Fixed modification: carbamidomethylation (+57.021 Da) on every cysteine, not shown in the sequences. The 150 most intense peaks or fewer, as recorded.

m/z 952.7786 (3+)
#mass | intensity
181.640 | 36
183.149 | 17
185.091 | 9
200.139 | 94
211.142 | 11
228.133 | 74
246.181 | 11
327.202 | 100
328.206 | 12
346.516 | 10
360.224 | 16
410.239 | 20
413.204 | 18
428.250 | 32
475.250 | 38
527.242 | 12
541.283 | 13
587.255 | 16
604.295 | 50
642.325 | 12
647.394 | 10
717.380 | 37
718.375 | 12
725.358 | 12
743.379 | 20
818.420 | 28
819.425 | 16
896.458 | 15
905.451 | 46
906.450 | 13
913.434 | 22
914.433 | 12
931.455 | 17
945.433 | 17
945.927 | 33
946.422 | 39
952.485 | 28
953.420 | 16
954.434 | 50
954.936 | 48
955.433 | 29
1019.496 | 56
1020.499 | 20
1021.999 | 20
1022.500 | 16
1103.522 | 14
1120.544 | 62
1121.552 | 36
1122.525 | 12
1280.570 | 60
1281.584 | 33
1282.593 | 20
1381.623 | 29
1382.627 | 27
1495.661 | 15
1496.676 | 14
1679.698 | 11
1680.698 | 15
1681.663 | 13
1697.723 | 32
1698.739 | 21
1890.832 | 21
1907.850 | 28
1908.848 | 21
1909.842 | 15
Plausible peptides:
1. NLVTMTTSTPISDNTCTNSTLEDNVK | 99%
PTMs: only the fixed ones; Calculated mass: 2855.3165 Da; Mass error: -0.9 ppm; Cleavages seen: 17 of 25; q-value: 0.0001; Source protein: Serine/threonine-protein kinase VPS15 (VPS15, P22219); Neutral mass: 2855.314 Da; Order taken from the database: N1-L2, M5-T9, P10-I11, S12-D13, V25-K26
Ions assigned: y2 +VK (246.181), y3 +N (360.224), y4 +D (475.250), y5 +E (604.295), y6 +L (717.380), y7 +T (818.420), y8 +S (905.451), y9 +N (1019.496), y10 +T (1120.544), y11 +C (1280.570), y12 +T (1381.623), y13 +N (1495.661), y15 +SD (1697.723), y17 +PI (1907.850), y17^2+ (954.434), b2 +NL (228.133), b3 +V (327.202), b4 +T (428.250), y10-NH3 (1103.522), y15-H2O (1679.698), y15-NH3 (1680.698), y17-NH3 (1890.832), y17-H2O^2+ (945.433), y17-NH3^2+ (945.927), b4-H2O (410.239), b5-H2O (541.283), b6-H2O (642.325), b7-H2O (743.379), b9-H2O (931.455), a2 (200.139), int. PI-CO (183.149), int. PI (211.142), int. PISD (413.204), int. PISDN (527.242), b3 13C (328.206), y7 13C (819.425), y8 13C (906.450), y17-NH3^2+ 13C (946.422), y17^2+ 13C (954.936), y17^2+ 13C2 (955.433), y9 13C (1020.499), y10 13C (1121.552), y11 13C (1281.584), y11 13C2 (1282.593), y12 13C (1382.627), y13 13C (1496.676), y15 13C (1698.739), y17 13C (1908.848), y17 13C2 (1909.842)

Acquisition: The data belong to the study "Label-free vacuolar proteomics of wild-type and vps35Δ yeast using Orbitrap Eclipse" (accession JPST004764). Species of origin: Saccharomyces cerevisiae. The sample: strain: BY4741; material: isolated vacuoles; genotype: vps35 deletion; time: stationary phase. Cleaved with trypsin. MS/MS on Orbitrap Eclipse, fragmentation by HCD.